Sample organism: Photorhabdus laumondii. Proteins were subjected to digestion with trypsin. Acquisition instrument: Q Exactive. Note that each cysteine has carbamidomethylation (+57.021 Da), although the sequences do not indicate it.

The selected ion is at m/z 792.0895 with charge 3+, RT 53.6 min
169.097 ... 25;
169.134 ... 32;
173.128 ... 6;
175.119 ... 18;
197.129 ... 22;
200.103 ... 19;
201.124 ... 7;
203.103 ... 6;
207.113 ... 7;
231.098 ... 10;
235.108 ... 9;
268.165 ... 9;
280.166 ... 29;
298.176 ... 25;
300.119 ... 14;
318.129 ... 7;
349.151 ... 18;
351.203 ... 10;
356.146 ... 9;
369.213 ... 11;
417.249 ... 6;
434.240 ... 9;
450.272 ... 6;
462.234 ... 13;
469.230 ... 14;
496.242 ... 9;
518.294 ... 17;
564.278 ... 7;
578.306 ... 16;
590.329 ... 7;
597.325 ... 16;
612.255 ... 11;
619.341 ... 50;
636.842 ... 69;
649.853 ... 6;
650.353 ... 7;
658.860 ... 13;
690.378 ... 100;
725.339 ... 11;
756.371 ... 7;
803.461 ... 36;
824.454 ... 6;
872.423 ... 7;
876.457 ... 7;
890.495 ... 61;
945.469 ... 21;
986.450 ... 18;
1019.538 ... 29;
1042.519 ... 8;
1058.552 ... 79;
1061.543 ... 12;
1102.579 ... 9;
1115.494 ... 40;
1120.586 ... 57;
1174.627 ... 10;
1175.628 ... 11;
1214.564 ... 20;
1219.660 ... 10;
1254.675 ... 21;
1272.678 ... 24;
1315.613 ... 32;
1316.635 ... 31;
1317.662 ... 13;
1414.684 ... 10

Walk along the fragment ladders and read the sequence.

The neutral mass calculated from the precursor m/z 792.0895 and charge 3+ is 2373.247 Da.

From the C-terminus, the y series, with water plus one proton (19.018) as its origin:
y1 175.119: +156.101 = R
y3 417.249: +242.130 = possibly E + L/I, or K + N (order not shown)
y4 518.294: +101.045 = T
y5 619.341: +101.047 = T
y6 690.378: +71.037 = A
y7 803.461: +113.083 = L/I
y8 890.495: +87.034 = S
y9 1019.538: +129.043 = E
y10 1120.586: +101.048 = T
y11 1219.660: +99.074 = V
Interval from the last y ion to the full peptide (MH+): 1154.59 = an unresolved gap

b series | from N-terminus | start H+ (1.007):
b2 235.108: +234.101 = possibly A + Y, or F + S, or H + P (order not shown)
b3 349.151: +114.043 = N
b4 462.234: +113.083 = L/I
b5 590.329: +128.095 = K
b ion 945.469: +355.140 = an unresolved gap
b ion 1058.552: +113.083 = L/I
b ion 1254.675: +196.123 = possibly P + V (order not shown)

Across the two ladders, b 1058.552 to the complement of y 1219.660: 97.05 = P

That gives [gap 234.101]NLK[gap 355.140]LPVTESLATT[gap 242.130]R; these steps do not settle the rest. L = Leu or Ile.

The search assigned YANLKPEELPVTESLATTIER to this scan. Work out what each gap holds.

234.101 = YA (calculated 234.100)
355.140 = PEE (calculated 355.138)
242.130 = IE (calculated 242.127)
Its calculated mass is 2373.243 Da, and the precursor gives 2373.247.

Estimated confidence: very high, 99%
Peak labels: 175.119 = y1, 417.249 = y3, 518.294 = y4, 619.341 = y5, 690.378 = y6, 803.461 = y7, 890.495 = y8, 1019.538 = y9, 1120.586 = y10, 1219.660 = y11, 658.860 = y12++, 235.108 = b2, 349.151 = b3, 462.234 = b4, 590.329 = b5, 945.469 = b8, 1058.552 = b9, 578.306 = b10++, 1254.675 = b11, 1102.579 = y10-H2O, 649.853 = y12-H2O++, 207.113 = a2, 434.240 = a4, 169.134 = int. PV-CO, 173.128 = int. VT-CO, 197.129 = int. PV, 201.124 = int. VT, 203.103 = int. TT, 231.098 = int. TE, 280.166 = int. PVT-H2O, 298.176 = int. PVT, 300.119 = int. TES-H2O, 318.129 = int. TES, 356.146 = int. PEE, 469.230 = int. PEEL, 650.353 = y12-H2O++ isotope
Probable second peptide in the scan: APVTVENFLNYCR/2 at m/z 791.89, with 169.097 = b2, 268.165 = b3, 369.213 = b4, 597.325 = b6, 612.255 = y4, 725.339 = y5, 986.450 = y7, 1115.494 = y8, 1214.564 = y9, 1315.613 = y10, 1414.684 = y11